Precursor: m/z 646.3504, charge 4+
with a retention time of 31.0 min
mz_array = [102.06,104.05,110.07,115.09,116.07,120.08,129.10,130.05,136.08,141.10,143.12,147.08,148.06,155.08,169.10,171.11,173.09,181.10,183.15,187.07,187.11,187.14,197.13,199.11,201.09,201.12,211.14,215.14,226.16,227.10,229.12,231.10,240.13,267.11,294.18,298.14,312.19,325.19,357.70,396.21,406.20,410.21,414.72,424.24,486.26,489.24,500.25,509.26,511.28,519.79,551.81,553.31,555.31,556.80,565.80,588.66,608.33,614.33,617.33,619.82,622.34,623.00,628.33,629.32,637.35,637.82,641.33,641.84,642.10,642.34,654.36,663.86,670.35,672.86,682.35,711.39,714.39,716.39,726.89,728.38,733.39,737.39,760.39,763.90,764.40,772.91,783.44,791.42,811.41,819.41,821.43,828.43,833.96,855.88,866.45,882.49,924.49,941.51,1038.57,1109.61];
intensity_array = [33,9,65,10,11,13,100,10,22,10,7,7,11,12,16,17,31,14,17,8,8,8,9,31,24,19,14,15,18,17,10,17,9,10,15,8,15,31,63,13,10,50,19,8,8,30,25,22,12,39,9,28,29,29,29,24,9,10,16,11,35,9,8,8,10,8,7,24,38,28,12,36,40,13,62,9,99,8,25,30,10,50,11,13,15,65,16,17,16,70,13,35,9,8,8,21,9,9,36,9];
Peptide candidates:
1. RVAPEEHPTLLTEAPLNPKANRE 99%
Modified residues: none | Elemental formula: C112H184N34O36 | Precursor mass error: +4.3 ppm | Explained intensity: 79% | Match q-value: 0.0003
Fragment matches:
m/z 148.06: y1
m/z 489.24: y4
m/z 617.33: y5
m/z 714.39: y6
m/z 357.70: y6^2
m/z 828.43: y7
m/z 414.72: y7^2
m/z 941.51: y8
m/z 1038.57: y9
m/z 519.79: y9^2
m/z 1109.61: y10
m/z 555.31: y10^2
m/z 619.82: y11^2
m/z 670.35: y12^2
m/z 726.89: y13^2
m/z 783.44: y14^2
m/z 833.96: y15^2
m/z 882.49: y16^2
m/z 588.66: y16^3
m/z 553.31: b5
m/z 682.35: b6
m/z 819.41: b7
m/z 410.21: b7^2
m/z 509.26: b9^2
m/z 565.80: b10^2
m/z 622.34: b11^2
m/z 672.86: b12^2
m/z 737.39: b13^2
m/z 772.91: b14^2
m/z 821.43: b15^2
m/z 130.05: y1-18
m/z 811.41: y7-17
m/z 406.20: y7-17^2
m/z 924.49: y8-17
m/z 511.28: y9-17^2
m/z 120.08: b2-17^2
m/z 500.25: b9-18^2
m/z 556.80: b10-18^2
m/z 663.86: b12-18^2
m/z 728.38: b13-18^2
m/z 763.90: b14-18^2
m/z 654.36: a6
m/z 791.42: a7
m/z 641.84: precursor-18^4
m/z 141.10: internal AP-28
m/z 143.12: internal VA-28
m/z 169.10: internal AP
m/z 171.11: internal VA
m/z 173.09: internal EA-28
m/z 181.10: internal PT-18
m/z 183.15: internal PL-28
m/z 187.14: internal TL-28
m/z 197.13: internal TL-18
m/z 199.11: internal PT
m/z 201.09: internal EA
m/z 211.14: internal PL
m/z 215.14: internal TL
m/z 226.16: internal PK
m/z 227.10: internal PE
m/z 231.10: internal TE
m/z 267.11: internal EH
m/z 294.18: internal PTL-18
m/z 298.14: internal APE
m/z 312.19: internal PTL
m/z 325.19: internal PLN
m/z 102.06: imm(E)
m/z 110.07: imm(H)
m/z 764.40: b14-18^2 13C

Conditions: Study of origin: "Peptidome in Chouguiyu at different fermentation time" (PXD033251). In terms of species, the sample is from Siniperca chuatsi. Sample conditions: material: fermented fish (Chouguiyu); treatment: spontaneous fermentation; time: 8 days fermentation; extract: peptide extract (0.01 M HCl, ethanol deproteinised). Data were acquired on peptides that had not been treated with a protease. MS2 spectra: HCD, acquired on Q Exactive HF.